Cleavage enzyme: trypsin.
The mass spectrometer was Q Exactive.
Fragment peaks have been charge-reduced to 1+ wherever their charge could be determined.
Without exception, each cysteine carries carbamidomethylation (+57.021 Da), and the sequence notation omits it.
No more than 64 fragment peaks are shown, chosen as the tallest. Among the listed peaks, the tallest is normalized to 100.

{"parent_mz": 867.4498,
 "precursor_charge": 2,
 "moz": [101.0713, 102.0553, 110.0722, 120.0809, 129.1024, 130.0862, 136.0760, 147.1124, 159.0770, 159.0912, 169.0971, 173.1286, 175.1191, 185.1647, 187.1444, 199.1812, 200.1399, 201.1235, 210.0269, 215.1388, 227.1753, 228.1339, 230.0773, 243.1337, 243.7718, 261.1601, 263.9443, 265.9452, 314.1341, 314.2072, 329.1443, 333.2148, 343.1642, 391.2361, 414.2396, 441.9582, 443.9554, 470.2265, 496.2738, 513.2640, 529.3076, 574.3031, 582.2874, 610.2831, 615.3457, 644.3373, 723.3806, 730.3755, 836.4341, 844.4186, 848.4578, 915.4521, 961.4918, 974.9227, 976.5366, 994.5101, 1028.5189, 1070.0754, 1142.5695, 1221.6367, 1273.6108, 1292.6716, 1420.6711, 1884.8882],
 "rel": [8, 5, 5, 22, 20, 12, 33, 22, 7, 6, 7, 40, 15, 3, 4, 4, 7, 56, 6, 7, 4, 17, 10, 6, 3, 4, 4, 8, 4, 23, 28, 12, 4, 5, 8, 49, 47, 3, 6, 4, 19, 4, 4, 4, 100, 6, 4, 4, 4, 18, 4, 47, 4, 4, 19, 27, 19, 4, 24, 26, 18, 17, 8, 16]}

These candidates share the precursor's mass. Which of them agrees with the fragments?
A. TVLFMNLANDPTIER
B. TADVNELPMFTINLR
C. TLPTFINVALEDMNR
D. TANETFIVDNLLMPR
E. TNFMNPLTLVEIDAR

A, that is, TVLFMNLANDPTIER. Looking at matched b and y ions, we get 11 for A, 2 for B, 2 for C, 1 for D and 1 for E.

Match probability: 0.99
Fragment ions: 102.0553 = immonium E | 120.0809 = immonium F | 173.1286 = a2 | 175.1191 = y1 | 187.1444 = int. TI-28 | 200.1399 = int. NL-28 | 201.1235 = b2 | 215.1388 = int. TI | 228.1339 = int. NL | 230.0773 = int. ND | 243.1337 = int. IE | 261.1601 = int. LF | 314.1341 = int. DPT | 314.2072 = b3 | 574.3031 = b5-18 | 615.3457 = y5 | 730.3755 = y6 | 844.4186 = y7 | 915.4521 = y8 | 1028.5189 = y9 | 1142.5695 = y10 | 1273.6108 = y11 | 1420.6711 = y12